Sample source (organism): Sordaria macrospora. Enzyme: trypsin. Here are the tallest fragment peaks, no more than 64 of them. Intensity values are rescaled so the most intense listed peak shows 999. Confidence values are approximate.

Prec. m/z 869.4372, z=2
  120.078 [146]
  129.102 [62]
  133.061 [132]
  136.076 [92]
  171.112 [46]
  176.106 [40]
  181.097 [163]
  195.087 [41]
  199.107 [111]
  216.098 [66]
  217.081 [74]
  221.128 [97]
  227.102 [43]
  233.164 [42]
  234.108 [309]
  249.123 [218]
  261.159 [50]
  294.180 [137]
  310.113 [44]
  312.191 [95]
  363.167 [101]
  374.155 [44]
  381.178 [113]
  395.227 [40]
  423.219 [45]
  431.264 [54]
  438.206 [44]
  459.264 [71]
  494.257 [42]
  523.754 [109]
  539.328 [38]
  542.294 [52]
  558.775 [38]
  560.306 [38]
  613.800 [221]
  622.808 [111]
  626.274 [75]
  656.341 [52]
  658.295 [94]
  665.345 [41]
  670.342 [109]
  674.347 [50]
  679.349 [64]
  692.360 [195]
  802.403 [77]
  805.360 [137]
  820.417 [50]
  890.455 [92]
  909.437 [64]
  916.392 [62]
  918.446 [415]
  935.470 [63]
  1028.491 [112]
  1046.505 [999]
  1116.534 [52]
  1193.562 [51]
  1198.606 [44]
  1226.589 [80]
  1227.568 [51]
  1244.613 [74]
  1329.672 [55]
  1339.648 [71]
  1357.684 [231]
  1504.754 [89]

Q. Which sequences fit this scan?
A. HGDKGYFIQPTIFTN, almost certain

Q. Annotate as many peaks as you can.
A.
m/z 133.06: y1
m/z 136.08: imm. Y
m/z 171.11: internal-PT-CO
m/z 181.10: internal-PT-H2O
m/z 195.09: b2
m/z 199.11: internal-PT
m/z 216.10: y2-H2O
m/z 217.08: y2-NH3
m/z 221.13: internal-FT-CO
m/z 233.16: internal-FI-CO
m/z 234.11: y2
m/z 249.12: internal-FT
m/z 261.16: internal-FI
m/z 294.18: internal-PTI-H2O
m/z 310.11: b3
m/z 312.19: internal-PTI
m/z 363.17: y3-H2O
m/z 381.18: y3
m/z 438.21: b4
m/z 494.26: y4
m/z 523.75: b9++
m/z 560.31: internal-PTIFT
m/z 613.80: b11-H2O++
m/z 622.81: b11++
m/z 658.30: b6
m/z 670.34: b12-H2O++
m/z 674.35: y6-H2O
m/z 679.35: b12++
m/z 692.36: y6
m/z 802.40: y7-H2O
m/z 805.36: b7
m/z 820.42: y7
m/z 890.46: a8
m/z 918.45: b8
m/z 1028.49: b9-H2O
m/z 1046.51: b9
m/z 1226.59: b11-H2O
m/z 1227.57: b11-NH3
m/z 1244.61: b11
m/z 1357.68: b12
m/z 1504.75: b13

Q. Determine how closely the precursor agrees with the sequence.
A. That is an error of +4.4 ppm, since the calculated m/z is 869.4334.

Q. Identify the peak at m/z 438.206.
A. m/z 438.206 corresponds to b4, i.e. the first 4 residues (HGDK), charge 1+.

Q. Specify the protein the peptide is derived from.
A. Aldehyde dehydrogenase (SMACR_08869, A0A8S8ZEQ2), residues 372 to 386.